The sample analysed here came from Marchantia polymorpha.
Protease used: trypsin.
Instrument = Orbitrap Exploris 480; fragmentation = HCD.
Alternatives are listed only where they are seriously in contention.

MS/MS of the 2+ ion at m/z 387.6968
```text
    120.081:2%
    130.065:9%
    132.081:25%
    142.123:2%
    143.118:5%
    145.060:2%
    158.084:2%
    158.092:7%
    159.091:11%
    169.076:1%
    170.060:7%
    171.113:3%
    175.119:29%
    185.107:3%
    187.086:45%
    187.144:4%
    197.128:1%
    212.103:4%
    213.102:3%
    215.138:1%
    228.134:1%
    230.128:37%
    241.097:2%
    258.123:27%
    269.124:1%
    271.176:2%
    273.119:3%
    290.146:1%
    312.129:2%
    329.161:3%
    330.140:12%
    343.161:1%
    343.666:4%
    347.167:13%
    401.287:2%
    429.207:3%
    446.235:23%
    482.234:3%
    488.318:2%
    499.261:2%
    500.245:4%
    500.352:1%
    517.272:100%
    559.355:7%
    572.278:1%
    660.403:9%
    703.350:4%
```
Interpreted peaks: 175.119 y1 +R; 290.146 y2 +D; 347.167 y3 +G; 446.235 y4 +V; 517.272 y5 +A; 703.350 y6 +W; 258.123 b2 +AW; 329.161 b3 +A; 158.092 y1-NH3; 273.119 y2-NH3; 330.140 y3-NH3; 429.207 y4-NH3; 499.261 y5-H2O; 500.245 y5-NH3; 343.666 y6-NH3++; 230.128 a2; 143.118 int. AV-CO; 171.113 int. AV; 228.134 int. AVG; 343.161 int. AVGD; 159.091 immonium W
Leading candidate: AWAVGDR, probability 99%
Modifications: none
Formula: C34H51N11O10
Mass error: -3.9 ppm
Intensity explained: 67%